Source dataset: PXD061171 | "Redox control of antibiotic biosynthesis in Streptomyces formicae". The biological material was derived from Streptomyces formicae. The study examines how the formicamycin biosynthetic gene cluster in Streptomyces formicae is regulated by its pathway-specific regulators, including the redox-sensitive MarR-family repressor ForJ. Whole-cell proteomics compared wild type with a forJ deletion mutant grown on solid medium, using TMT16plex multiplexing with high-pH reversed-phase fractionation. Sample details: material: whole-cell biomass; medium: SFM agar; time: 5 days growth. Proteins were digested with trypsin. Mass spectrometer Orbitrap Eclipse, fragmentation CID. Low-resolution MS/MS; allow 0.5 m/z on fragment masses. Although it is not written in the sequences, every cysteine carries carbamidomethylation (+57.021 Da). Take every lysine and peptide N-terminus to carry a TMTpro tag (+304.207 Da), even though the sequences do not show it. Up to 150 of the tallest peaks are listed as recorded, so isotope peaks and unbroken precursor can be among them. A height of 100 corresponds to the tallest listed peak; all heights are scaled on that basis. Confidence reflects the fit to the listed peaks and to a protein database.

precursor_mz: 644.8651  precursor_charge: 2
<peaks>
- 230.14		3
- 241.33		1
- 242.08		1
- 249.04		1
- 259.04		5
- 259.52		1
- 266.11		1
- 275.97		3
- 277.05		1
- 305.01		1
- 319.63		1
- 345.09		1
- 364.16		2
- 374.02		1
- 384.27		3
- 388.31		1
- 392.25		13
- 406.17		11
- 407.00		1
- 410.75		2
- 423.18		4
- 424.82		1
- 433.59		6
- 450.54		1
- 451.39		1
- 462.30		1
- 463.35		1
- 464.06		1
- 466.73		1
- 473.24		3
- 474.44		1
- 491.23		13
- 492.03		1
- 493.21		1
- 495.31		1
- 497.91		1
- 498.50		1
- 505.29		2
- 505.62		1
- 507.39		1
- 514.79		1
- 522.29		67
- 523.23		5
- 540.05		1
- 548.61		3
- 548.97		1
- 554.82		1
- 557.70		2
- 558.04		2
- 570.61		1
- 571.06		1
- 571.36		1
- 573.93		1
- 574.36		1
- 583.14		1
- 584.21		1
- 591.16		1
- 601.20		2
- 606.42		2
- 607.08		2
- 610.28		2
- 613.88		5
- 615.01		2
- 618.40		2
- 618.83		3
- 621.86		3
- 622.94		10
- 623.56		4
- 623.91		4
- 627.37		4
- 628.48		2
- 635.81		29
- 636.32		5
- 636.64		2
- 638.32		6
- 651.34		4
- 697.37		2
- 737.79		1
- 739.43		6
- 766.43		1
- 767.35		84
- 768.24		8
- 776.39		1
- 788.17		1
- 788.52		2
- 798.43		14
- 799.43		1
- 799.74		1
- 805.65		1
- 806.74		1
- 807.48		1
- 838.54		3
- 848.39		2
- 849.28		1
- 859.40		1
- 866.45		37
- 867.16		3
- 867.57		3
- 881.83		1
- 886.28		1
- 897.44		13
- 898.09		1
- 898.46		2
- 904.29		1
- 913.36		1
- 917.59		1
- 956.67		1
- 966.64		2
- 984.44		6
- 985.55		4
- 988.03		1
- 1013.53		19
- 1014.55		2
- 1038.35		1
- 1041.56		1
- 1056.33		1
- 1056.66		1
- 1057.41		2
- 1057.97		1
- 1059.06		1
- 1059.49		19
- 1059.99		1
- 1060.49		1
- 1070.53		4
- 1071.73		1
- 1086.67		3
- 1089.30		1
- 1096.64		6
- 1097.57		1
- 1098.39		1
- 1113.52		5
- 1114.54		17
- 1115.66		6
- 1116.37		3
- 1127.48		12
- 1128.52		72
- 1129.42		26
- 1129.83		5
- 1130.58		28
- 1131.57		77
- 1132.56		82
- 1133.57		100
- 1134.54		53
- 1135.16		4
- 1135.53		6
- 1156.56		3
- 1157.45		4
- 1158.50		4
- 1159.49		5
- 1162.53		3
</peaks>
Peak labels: y3 = 423.18, y4 = 522.29, y5 = 651.34, y6 = 798.43, y7 = 897.44, b1 = 392.25, b2 = 491.23, b3 = 638.32, b4 = 767.35, b5 = 866.45, b6 = 1013.53, b7 = 1114.54, y2-NH3 = 259.04, y3-NH3 = 406.17, b2-H2O = 473.24, b7-H2O = 1096.64, a4 = 739.43, precursor-H2O++ = 635.81, y3-NH3 isotope = 407.00, b2-H2O isotope = 474.44, b2 isotope = 492.03, y4 isotope = 523.23, b4 isotope = 768.24, y6 isotope = 799.43, b6 isotope = 1014.55, b7-H2O isotope = 1097.57, b7 isotope = 1115.66
Interpretation: SVFEVFTR
Estimated confidence: 0.99
PTMs: only the fixed ones
Theoretical neutral mass: 1287.7148 Da
Precursor error: +0.7 ppm
Share of listed intensity explained: 35%
Bond coverage: 7 of 7
Precursor neutral mass: 1287.716 Da